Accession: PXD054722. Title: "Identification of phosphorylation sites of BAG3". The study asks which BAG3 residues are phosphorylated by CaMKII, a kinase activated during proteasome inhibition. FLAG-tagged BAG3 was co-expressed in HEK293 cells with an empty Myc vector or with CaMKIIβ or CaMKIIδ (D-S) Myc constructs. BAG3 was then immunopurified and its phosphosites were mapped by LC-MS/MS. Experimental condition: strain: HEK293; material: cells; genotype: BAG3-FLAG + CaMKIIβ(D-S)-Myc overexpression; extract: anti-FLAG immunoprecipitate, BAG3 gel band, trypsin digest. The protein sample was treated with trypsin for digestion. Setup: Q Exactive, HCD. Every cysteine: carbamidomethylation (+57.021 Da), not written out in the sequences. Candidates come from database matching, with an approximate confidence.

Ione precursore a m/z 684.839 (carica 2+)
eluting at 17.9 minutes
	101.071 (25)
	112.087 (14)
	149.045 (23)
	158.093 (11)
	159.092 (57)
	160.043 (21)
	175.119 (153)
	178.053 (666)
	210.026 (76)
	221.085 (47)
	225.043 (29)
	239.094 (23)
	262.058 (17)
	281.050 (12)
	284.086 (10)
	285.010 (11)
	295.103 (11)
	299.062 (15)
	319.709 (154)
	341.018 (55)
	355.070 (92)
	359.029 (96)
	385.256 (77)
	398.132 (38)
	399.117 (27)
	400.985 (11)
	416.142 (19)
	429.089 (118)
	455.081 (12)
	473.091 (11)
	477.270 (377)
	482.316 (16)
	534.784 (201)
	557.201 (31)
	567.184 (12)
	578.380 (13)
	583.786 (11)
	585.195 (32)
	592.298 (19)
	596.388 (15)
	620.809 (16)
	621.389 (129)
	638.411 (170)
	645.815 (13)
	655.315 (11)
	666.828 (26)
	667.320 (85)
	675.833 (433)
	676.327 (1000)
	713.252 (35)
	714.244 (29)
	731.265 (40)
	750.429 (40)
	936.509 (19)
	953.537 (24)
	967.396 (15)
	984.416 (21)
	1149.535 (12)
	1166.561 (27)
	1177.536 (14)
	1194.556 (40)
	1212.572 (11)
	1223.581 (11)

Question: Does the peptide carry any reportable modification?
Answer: None to report.

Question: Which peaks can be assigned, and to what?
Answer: a1 101.071 | immonium R-NH3 112.087 | a2 158.093 | immonium W 159.092 | y1 175.119 | b3-NH3 284.086 | y5 2+ 319.709 | y3 385.256 | b4-H2O 398.132 | b4-NH3 399.117 | b4 416.142 | y7 2+ 477.270 | y8 2+ 534.784 | y9-NH3 2+ 583.786 | b5-NH3 585.195 | y9 2+ 592.298 | y10 2+ 620.809 | y5-NH3 621.389 | y5 638.411 | p-H2O 2+ 675.833 | p-NH3 2+ 676.327 | b6-H2O 713.252 | b6-NH3 714.244 | b6 731.265 | y6-NH3 750.429 | y7-NH3 936.509 | y7 953.537 | b8-NH3 967.396 | b8 984.416 | y9-NH3 1166.561 | b10-NH3 1177.536 | b10 1194.556 | y10-NH3 1223.581

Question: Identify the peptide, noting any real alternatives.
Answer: QGDDWEPRPLR
Match probability: 0.99

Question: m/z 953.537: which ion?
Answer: The peak at m/z 953.537 belongs to y7, i.e. the last 7 residues (WEPRPLR), charge 1+.

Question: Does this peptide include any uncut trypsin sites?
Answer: Zero missed sites.